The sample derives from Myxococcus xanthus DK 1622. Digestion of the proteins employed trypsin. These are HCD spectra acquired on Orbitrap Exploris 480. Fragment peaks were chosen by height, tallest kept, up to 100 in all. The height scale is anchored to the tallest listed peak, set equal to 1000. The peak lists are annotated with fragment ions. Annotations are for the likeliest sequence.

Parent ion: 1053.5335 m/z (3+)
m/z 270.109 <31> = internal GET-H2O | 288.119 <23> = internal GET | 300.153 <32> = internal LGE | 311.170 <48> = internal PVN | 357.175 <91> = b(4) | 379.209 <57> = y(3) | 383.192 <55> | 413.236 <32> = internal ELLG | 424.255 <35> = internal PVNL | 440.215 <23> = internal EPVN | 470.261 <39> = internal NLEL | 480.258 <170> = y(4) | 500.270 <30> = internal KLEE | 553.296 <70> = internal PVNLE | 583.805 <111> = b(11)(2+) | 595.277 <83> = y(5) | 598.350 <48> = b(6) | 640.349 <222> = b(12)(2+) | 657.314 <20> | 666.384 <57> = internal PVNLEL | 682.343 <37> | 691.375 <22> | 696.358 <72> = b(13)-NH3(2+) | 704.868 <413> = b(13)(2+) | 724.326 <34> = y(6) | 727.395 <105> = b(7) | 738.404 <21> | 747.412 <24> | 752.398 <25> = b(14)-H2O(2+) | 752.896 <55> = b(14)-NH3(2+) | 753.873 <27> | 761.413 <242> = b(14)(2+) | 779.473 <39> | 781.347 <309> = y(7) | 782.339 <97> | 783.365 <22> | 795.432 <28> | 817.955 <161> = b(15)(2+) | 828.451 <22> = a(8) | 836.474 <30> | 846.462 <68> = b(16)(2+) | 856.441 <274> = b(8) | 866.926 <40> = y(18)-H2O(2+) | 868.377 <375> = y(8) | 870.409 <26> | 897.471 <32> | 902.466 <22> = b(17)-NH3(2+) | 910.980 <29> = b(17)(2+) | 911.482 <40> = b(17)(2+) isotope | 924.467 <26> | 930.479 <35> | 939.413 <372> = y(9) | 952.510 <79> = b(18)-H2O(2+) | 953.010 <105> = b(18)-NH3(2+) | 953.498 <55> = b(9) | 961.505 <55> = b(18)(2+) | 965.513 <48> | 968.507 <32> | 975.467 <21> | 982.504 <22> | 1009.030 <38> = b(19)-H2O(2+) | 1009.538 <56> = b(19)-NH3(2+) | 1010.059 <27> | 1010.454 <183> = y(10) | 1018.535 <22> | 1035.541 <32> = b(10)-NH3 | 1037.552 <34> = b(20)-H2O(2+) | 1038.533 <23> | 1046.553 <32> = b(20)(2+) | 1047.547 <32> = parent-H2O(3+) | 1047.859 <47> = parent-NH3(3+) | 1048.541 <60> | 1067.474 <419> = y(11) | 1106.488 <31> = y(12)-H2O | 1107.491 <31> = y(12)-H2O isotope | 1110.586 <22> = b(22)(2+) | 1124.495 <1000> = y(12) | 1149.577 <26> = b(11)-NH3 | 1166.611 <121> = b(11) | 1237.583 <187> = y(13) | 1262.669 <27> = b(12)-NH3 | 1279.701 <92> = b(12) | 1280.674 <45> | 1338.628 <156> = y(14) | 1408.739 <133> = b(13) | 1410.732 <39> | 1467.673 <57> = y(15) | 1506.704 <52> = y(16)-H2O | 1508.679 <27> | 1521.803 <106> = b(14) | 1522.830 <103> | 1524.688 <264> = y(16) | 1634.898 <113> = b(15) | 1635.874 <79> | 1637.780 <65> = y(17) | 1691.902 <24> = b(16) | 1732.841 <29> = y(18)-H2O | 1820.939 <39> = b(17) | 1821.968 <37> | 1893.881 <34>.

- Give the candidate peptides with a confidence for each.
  {"DAGLKLEEPVNLELLGETLGGAASGEDTGFR": "99%"}

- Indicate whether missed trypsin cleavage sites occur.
  The missed-cleavage count is 1, with no cut after K5.

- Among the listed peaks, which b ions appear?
  b4, b6, b7, b8, b9, b11, b12, b13, b14, b15, b16, b17, b18, b20 and b22.